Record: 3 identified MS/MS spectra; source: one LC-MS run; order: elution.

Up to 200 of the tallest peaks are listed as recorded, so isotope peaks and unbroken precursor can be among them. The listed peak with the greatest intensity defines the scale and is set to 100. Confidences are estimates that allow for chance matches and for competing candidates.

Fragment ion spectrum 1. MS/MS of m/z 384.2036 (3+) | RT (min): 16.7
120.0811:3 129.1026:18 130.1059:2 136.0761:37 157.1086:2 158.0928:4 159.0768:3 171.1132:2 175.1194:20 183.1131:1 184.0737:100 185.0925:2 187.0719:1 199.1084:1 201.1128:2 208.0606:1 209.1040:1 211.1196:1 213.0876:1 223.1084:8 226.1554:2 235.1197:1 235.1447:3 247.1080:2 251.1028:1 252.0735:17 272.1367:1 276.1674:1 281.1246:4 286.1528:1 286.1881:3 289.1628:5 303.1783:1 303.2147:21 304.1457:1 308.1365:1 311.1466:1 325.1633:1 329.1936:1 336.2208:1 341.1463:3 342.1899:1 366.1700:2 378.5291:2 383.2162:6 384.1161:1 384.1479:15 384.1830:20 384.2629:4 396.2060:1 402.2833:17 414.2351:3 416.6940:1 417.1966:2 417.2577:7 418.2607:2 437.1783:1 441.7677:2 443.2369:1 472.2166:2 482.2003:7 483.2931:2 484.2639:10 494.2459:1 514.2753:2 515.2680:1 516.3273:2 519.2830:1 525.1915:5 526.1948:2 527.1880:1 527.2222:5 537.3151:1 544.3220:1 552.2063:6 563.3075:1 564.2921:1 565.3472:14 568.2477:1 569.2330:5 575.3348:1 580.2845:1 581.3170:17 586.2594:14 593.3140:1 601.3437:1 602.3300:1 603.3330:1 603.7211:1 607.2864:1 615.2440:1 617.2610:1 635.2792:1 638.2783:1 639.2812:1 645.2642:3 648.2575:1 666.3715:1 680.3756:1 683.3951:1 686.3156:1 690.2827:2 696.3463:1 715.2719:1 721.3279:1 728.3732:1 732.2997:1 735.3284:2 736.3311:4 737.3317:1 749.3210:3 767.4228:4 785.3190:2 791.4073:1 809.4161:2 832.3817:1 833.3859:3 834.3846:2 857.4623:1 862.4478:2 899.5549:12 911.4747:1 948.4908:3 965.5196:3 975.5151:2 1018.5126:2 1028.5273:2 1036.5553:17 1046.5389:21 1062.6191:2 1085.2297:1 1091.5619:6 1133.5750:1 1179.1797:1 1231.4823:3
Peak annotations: immonium Y 136.0761 | y1-18 157.1086 | a2 158.0928 | y1 175.1194 | y2-17 286.1881 | y2 303.2147 | b3-17 325.1633 | b3 342.1899 | p-17^3 378.5291 | y6-18^2 396.2060 | y3 402.2833 | int ARED 472.2166 | y4 565.3472 | b5-18 568.2477 | b5-17 569.2330 | b5 586.2594 | y5 680.3756 | a6 721.3279 | b6-17 732.2997 | b6 749.3210 | y6-18 791.4073 | y6 809.4161 | y7-17 948.4908 | y7 965.5196 | y8 1036.5553
Potential peptides:
- NAREDYVKR | 99%
Modifications: none
Backbone bonds with an ion: 8 of 8
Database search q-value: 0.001

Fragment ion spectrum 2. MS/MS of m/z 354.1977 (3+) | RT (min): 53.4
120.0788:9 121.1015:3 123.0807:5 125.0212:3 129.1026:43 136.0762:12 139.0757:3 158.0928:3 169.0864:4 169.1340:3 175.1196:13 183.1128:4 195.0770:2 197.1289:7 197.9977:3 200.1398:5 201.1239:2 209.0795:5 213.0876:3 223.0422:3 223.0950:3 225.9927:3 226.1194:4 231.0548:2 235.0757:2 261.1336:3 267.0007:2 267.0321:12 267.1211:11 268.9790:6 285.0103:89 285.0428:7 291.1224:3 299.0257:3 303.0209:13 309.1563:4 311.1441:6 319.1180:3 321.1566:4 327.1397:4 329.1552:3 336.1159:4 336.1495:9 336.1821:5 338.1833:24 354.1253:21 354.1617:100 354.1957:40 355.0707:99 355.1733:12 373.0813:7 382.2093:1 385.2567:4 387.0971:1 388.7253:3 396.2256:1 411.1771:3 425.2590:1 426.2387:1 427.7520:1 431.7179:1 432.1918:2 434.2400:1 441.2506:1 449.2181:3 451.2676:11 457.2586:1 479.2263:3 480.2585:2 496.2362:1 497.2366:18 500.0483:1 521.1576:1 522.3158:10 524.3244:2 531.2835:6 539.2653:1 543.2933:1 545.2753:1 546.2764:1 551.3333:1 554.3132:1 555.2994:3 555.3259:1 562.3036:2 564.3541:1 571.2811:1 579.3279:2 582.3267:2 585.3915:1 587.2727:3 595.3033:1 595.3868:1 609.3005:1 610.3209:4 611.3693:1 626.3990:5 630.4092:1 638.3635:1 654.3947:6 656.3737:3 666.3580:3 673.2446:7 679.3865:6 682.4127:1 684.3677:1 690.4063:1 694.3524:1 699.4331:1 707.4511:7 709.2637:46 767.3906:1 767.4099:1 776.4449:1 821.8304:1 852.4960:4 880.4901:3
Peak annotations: immonium Y 136.0762 | y1-17 158.0928 | y1 175.1196 | a3 226.1194 | y2-17 321.1566 | y2 338.1833 | p^3 354.1957 | b4 382.2093 | y3-17 434.2400 | y3 451.2676 | b5-18 479.2263 | b5 497.2366 | y4 564.3541 | a6 582.3267 | b6 610.3209
Potential peptides:
- [Gln->pyro-Glu]-QAAKDLLYR | 99%
Modifications: cyclisation to pyroglutamate on the N-terminus
Backbone bonds with an ion: 5 of 8
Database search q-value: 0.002

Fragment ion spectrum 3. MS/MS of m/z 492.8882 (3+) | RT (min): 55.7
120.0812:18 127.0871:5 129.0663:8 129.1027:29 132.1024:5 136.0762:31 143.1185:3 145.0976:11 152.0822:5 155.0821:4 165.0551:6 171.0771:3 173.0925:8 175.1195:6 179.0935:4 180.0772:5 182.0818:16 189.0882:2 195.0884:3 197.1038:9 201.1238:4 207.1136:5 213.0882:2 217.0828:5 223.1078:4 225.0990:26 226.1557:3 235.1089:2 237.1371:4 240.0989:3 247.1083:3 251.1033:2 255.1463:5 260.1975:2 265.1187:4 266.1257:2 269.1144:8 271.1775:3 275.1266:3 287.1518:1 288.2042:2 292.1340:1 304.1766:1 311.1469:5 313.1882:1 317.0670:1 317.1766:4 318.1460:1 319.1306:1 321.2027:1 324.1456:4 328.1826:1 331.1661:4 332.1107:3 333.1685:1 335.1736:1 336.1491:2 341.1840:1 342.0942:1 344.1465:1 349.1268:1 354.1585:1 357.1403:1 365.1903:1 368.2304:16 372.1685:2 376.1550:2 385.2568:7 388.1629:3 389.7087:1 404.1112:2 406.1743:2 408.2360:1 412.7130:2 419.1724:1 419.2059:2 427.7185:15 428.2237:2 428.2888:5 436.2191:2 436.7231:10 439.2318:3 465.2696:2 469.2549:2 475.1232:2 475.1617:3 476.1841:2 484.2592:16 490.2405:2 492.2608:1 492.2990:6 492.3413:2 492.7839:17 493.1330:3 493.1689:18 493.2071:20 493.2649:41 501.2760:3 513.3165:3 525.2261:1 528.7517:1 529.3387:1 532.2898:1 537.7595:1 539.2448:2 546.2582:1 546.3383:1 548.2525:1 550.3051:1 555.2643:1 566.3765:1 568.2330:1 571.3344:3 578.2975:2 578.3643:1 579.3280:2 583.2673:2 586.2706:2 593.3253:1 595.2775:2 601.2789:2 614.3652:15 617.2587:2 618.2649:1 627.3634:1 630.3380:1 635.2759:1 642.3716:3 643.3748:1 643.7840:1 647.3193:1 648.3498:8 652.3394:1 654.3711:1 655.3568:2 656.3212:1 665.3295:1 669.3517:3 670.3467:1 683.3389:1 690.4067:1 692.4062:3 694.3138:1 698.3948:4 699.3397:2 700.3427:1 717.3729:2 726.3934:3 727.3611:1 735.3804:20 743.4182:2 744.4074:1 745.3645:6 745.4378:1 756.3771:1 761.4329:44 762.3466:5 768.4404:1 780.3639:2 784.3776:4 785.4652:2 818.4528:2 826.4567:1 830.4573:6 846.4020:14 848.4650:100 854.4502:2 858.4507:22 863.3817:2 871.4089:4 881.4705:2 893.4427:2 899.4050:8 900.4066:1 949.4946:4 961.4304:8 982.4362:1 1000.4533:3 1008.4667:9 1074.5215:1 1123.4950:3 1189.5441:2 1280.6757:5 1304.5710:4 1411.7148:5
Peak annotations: immonium F 120.0812 | immonium Y 136.0762 | a2 145.0976 | b2-18 155.0821 | b2 173.0925 | y1 182.0818 | y2-18 251.1033 | y2 269.1144 | y3-18 388.1629 | y3 406.1743 | y4-18 525.2261 | y8-18^2 528.7517 | y8^2 537.7595 | y9-18^2 586.2706 | y9^2 595.2775 | y10-18^2 643.7840 | y11-18^2 694.3138 | y5 699.3397 | y5 M+1 700.3427 | y6 846.4020 | y7 961.4304 | y8 1074.5215 | y9 1189.5441 | y10 1304.5710
Potential peptides:
- ATDDLDFRHHSY | 99%
Modifications: none
Backbone bonds with an ion: 9 of 11
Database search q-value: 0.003

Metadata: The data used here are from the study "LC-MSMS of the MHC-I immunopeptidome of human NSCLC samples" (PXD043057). Sample source (organism): Homo sapiens. Conditions of this sample: material: lung tumor tissue; clinical group: non-small cell lung carcinoma; extract: MHC class I immunoprecipitation (W6/32), eluted peptides. No enzymatic digestion preceded the measurement of these peptides. Source instrument: orbitrap.